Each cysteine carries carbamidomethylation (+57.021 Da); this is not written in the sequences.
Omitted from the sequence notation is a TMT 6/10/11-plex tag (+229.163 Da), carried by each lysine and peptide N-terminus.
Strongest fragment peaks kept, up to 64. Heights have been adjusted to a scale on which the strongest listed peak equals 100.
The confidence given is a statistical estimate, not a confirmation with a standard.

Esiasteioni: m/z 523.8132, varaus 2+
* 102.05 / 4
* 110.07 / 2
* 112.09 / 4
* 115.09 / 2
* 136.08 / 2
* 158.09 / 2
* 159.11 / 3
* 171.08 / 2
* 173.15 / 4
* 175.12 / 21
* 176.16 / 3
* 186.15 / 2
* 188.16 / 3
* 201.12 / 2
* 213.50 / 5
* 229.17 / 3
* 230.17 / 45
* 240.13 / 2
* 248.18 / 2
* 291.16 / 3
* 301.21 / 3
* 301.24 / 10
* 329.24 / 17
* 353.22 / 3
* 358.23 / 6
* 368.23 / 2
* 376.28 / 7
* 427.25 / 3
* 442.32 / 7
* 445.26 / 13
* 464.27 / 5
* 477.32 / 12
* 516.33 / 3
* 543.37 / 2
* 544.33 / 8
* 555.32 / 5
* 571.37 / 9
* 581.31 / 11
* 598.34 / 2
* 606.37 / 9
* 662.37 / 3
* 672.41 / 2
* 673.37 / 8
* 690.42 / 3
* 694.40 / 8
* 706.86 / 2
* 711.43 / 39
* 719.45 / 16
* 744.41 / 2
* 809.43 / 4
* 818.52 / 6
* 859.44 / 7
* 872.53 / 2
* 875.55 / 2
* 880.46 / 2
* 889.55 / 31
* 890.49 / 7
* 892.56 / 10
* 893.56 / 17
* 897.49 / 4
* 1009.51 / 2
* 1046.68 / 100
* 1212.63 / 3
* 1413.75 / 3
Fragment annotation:
mz,ion
175.12,y1
301.21,b1
464.27,b2
662.37,b4
158.09,y1-NH3
368.23,y3-NH3
112.09,imm(R-NH3)
136.08,imm(Y)
230.17,cleaved tag
First choice: AYPTPLR
Confidence: very likely
Mods: only the fixed ones | Molecular formula: C46[13C]4H80N11[15N]O12 | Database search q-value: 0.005 | Species: Homo sapiens

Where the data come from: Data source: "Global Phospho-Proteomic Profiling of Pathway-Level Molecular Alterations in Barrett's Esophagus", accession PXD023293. Taxonomy: Homo sapiens. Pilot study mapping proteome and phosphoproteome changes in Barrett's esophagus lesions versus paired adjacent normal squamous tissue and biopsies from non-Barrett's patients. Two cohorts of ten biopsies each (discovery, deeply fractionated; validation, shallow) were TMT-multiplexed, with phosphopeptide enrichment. Sample details: material: esophageal biopsy; multiplexed: Barrett's esophagus, paired adjacent normal and non-Barrett's control biopsies. Peptides were produced with trypsin as the protease. The mass spectrometer used for acquisition was Q Exactive HF-X. Note that fragments of known charge are reported as if singly charged.